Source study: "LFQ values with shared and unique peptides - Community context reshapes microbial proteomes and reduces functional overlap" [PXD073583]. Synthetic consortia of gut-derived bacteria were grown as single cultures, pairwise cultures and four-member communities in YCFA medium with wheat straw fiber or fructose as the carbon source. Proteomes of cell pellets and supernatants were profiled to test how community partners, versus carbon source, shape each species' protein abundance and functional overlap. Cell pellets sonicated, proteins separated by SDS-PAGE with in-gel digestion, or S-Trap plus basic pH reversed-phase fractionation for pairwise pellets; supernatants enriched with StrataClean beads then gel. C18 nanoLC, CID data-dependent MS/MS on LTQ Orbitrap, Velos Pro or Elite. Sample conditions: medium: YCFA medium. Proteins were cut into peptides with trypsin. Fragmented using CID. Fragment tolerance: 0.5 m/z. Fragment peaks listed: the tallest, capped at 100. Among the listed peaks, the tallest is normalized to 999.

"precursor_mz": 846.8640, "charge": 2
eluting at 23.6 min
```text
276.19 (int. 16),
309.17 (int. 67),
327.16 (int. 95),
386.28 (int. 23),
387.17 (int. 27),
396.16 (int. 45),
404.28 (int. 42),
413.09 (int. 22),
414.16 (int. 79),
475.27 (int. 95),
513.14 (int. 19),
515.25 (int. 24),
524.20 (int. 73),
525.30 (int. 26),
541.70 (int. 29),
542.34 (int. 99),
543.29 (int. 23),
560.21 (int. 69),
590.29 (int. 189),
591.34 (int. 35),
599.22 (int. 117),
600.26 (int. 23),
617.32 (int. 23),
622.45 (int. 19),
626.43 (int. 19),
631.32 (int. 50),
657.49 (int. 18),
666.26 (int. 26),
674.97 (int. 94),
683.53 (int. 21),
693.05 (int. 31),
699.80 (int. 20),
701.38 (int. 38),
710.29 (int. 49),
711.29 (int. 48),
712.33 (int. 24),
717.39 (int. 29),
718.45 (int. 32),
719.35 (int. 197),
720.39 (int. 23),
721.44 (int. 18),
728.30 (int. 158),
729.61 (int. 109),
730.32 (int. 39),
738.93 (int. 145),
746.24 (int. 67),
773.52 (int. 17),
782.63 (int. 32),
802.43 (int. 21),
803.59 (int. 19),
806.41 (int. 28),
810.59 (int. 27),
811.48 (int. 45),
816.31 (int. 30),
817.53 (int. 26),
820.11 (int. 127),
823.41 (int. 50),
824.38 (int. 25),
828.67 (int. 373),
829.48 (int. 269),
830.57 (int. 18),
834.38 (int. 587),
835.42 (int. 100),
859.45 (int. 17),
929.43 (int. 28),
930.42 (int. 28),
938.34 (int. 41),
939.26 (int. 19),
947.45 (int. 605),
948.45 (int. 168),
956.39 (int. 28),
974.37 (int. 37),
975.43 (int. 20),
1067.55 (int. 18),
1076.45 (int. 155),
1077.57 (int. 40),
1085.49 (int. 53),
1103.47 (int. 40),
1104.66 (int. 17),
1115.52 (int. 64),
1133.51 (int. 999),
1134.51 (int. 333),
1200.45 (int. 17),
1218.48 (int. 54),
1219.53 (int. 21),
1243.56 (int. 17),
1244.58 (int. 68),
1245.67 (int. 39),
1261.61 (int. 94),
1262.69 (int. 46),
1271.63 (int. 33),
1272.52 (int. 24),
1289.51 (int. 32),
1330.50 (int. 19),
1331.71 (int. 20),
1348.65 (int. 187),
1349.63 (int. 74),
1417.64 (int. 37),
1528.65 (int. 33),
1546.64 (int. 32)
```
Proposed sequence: ESQSQGELDEDAQEK
P(correct): 0.99
Modifications: none
Calculated mass: 1691.7122 Da
Precursor error: +0.7 ppm
Share of listed intensity explained: 72%
Cleavages seen: 12 of 14
Protein: RNA polymerase sigma factor SigA (sigA, A0A1M5YIN6)
Position in protein: 160-174
Organism: Butyrivibrio fibrisolvens
Precursor neutral mass: 1691.713 Da
Fragment matches: [(1133.51, "y10"), (947.45, "y8"), (834.38, "y7"), (1134.51, "y10 isotope"), (719.35, "y6"), (590.29, "y5"), (1348.65, "y12"), (948.45, "y8 isotope"), (728.30, "b7-H2O"), (1076.45, "y9"), (738.93, "y13^2+"), (599.22, "b6-H2O"), (835.42, "y7 isotope"), (542.34, "b5-H2O"), (475.27, "y4"), (327.16, "b3-H2O"), (674.97, "y12^2+"), (1261.61, "y11"), (414.16, "b4-H2O"), (1349.63, "y12 isotope"), (560.21, "b5"), (1244.58, "y11-NH3"), (746.24, "b7"), (1115.52, "y10-H2O"), (1218.48, "b11"), (1085.49, "b10-H2O"), (631.32, "y11^2+"), (1262.69, "y11 isotope"), (1103.47, "b10"), (1077.57, "y9 isotope"), (1245.67, "y11-NH3 isotope"), (701.38, "y6-H2O"), (974.37, "b9"), (1417.64, "b13"), (591.34, "y5 isotope"), (1528.65, "b14-H2O"), (1289.51, "b12"), (816.31, "y7-H2O"), (929.43, "y8-H2O"), (956.39, "b9-H2O"), (387.17, "y3-NH3"), (617.32, "b6"), (720.39, "y6 isotope"), (386.28, "y3-H2O"), (1219.53, "b11 isotope"), (975.43, "b9 isotope"), (1200.45, "b11-H2O"), (859.45, "b8"), (1104.66, "b10 isotope"), (1243.56, "y11-H2O"), (276.19, "y2")]